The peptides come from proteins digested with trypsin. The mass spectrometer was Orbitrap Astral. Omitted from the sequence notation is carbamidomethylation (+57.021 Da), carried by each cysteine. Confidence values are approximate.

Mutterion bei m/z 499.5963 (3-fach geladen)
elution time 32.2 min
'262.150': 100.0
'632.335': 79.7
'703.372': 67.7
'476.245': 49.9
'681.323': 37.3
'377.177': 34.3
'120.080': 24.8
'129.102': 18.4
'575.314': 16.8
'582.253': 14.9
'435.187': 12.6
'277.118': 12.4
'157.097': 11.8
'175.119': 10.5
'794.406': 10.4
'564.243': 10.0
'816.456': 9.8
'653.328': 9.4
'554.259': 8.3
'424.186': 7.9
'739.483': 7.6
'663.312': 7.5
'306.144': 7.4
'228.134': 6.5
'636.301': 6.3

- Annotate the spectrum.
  [(175.119, "y1 +R"), (262.150, "y2 +S"), (377.177, "y3 +D"), (476.245, "y4 +V"), (575.314, "y5 +V"), (632.335, "y6 +G"), (703.372, "y7 +A"), (816.456, "y8 +L"), (306.144, "b3 +TGF"), (435.187, "b4 +E"), (582.253, "b5 +F"), (681.323, "b6 +V"), (794.406, "b7 +L"), (564.243, "b5-H2O"), (663.312, "b6-H2O"), (554.259, "a5"), (653.328, "a6"), (129.102, "GV-CO internal"), (157.097, "GV internal"), (228.134, "AGV internal"), (277.118, "FE internal"), (424.186, "FEF internal"), (120.080, "imm. F")]

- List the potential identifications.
  TGFEFVLAGVVDSR, 99%

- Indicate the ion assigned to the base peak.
  The signal at m/z 262.150 is annotated y2: the last 2 residues (SR), charge 1+.